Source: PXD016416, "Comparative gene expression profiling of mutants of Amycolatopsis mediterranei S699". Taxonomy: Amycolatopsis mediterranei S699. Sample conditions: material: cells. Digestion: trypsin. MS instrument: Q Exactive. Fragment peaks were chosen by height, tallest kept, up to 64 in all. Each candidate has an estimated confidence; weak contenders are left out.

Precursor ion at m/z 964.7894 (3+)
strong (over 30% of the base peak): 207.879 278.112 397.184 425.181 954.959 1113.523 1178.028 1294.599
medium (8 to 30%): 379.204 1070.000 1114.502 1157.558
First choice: GYGFIESTEGPDVFVHYSAIQSEGFR
Reliability: 0.90
Formula: C132H186N32O42 | Calculated monoisotopic mass: 2891.3402 Da | Error: +2.1 ppm | Backbone bonds with an ion: 9 of 25 | Protein: Cold shock protein (RAM_43915, A0A9R0UDV3) | Species: Amycolatopsis mediterranei | Residues whose order the peaks leave open: G1-G3, T8-E9, G10-V15, Y17-E23, G24-R26
Ions assigned: 379.204: y3, 1157.558: y10, 1294.599: y11, 954.959: y17 2+, 1070.000: y19 2+, 1113.523: y20 2+, 1178.028: y21 2+, 278.112: b3, 425.181: b4, 397.184: a4